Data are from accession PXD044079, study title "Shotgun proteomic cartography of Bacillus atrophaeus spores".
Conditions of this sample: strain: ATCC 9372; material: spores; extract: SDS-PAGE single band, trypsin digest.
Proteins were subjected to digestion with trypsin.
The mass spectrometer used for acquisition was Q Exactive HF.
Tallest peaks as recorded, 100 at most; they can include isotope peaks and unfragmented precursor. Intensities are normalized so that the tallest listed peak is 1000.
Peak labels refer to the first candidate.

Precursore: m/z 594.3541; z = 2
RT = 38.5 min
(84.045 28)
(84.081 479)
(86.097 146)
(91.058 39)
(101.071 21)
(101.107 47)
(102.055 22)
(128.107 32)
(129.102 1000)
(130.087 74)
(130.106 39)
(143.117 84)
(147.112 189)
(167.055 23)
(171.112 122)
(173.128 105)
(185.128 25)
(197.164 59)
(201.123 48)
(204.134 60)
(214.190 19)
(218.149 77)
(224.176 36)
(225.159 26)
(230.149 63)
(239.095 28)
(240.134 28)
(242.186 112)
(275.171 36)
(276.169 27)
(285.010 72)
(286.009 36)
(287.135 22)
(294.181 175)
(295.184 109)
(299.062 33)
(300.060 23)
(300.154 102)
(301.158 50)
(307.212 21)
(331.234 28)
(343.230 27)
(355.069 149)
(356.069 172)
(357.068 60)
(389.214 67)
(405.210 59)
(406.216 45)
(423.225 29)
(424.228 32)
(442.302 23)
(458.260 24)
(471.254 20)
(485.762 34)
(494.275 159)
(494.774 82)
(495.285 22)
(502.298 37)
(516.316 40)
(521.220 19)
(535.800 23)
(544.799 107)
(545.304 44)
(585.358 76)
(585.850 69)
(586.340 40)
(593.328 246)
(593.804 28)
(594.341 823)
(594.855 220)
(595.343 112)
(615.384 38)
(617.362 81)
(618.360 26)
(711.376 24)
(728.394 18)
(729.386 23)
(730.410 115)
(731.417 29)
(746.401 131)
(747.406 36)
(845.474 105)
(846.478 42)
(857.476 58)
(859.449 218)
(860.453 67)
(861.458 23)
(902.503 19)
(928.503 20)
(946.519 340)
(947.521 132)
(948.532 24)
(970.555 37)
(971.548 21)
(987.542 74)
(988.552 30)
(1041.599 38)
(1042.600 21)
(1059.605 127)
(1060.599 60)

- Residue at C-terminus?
  Lysine, symbol K.

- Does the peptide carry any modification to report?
  None to report.

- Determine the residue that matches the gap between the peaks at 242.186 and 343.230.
  The gap is 101.044, which matches threonine (T), residue mass 101.048.

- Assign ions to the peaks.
  147.112	y1
218.149	y2
331.234	y3
516.316	y5
617.362	y6
746.401	y7
845.474	y8
946.519	y9
1059.605	y10
242.186	b2
343.230	b3
442.302	b4
857.476	b8
970.555	b9
1041.599	b10
129.102	y1-H2O
130.087	y1-NH3
201.123	y2-NH3
728.394	y7-H2O
729.386	y7-NH3
928.503	y9-H2O
224.176	b2-H2O
225.159	b2-NH3
101.107	a1
214.190	a2
585.358	prec-H2O^2+
585.850	prec-NH3^2+
287.135	internal TGQ
84.045	imm. E-H2O
84.081	imm. K-NH3
86.097	imm. L/I
101.071	imm. Q
102.055	imm. E
130.106	y1-H2O iso1
618.360	y6 iso1
747.406	y7 iso1
846.478	y8 iso1
947.521	y9 iso1
948.532	y9 iso2
1042.600	b10 iso1
1060.599	y10 iso1

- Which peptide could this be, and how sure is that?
  KLTVETGQLAK, probability 0.99
Probably mixed in: VTKEDIINAGK (2+, m/z 594.33): y2 204.134, y3 275.171, y4 389.214, b4 458.260, y5 502.298, y6 615.384, y7 730.410, y8 859.449, y9 987.542